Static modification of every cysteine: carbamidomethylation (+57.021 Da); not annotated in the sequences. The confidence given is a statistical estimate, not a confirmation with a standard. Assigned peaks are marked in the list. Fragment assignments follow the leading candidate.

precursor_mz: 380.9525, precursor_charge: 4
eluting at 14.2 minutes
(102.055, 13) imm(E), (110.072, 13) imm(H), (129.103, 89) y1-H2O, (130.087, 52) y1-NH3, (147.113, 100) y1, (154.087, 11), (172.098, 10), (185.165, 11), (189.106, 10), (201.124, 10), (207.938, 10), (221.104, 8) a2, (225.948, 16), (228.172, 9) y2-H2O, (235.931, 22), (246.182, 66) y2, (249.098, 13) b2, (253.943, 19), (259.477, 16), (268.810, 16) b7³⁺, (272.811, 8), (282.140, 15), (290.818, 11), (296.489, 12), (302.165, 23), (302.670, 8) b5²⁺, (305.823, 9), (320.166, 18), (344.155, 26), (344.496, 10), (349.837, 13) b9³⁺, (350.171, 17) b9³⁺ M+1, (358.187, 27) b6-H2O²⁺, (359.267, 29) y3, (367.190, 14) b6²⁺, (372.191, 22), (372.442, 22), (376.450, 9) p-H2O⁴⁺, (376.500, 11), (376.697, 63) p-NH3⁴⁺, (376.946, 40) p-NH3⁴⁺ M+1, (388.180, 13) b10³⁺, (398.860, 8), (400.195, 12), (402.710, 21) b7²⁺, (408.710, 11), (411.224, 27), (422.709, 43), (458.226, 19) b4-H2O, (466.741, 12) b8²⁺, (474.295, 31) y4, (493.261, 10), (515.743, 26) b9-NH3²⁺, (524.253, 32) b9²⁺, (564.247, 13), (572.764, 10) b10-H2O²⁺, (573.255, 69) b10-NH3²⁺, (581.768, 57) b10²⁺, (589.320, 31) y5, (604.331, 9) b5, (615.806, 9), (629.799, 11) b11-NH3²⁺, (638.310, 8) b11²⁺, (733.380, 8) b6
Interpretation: (-17.03)-QHRAKEAQDDLVK (99%)
Chemical formula: C64H105N21O22
Intensity explained: 68%
Source protein: Ezrin (EZR, P15311)
Position in protein: 446-458
Protein's organism: Homo sapiens
Residues the ladder does not order: Q1-H2, R3-K5

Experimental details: Taxonomy: Homo sapiens. Sample conditions: genotype: wild type. No protease digestion was performed before the peptides were measured. Spectra from Orbitrap Exploris 480.